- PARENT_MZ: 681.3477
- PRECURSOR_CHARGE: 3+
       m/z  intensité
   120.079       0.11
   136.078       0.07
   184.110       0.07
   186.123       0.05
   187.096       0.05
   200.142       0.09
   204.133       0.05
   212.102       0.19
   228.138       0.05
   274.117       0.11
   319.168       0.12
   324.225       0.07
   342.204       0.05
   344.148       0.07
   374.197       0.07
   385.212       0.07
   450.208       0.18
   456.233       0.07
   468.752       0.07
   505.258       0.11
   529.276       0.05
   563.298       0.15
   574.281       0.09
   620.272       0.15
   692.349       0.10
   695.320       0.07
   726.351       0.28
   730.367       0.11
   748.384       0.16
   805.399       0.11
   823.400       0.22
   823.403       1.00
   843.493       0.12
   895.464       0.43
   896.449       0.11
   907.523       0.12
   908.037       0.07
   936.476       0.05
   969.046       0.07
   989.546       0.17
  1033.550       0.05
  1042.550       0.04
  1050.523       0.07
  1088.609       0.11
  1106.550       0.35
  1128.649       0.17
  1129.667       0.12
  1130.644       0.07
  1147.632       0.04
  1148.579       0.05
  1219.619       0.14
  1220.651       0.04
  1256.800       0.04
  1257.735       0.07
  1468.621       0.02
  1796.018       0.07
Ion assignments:
204.133 → y2 +GK
450.208 → y4 +MD
726.351 → y6 +YL
823.403 → y7 +P
936.476 → y8 +L
468.752 → y8^2
1050.523 → y9 +N
748.384 → b6
895.464 → b7 +F
1106.550 → b9 +PN
1219.619 → b10 +L
186.123 → y2-H2O
805.399 → y7-H2O
730.367 → b6-H2O
212.102 → int. PN
342.204 → int. LDL
620.272 → int. PYLMD
120.079 → Imm-F
136.078 → Imm-Y
Peptide matches: {"YKLDLDFPNLPYLMDGK": "99%"}
Mods: none; Calculated monoisotopic mass: 2041.0231 Da; Explained intensity: 53%; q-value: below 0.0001; Measured neutral mass: 2041.021 Da

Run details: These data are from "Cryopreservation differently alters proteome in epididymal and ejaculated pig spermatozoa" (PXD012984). organism=Sus scrofa domesticus. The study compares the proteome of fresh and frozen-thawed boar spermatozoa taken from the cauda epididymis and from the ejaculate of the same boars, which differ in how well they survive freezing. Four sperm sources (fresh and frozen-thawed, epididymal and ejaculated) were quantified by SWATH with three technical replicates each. Sample details: material: spermatozoa. Enzyme used for proteolysis: trypsin. Instrument: TripleTOF 5600.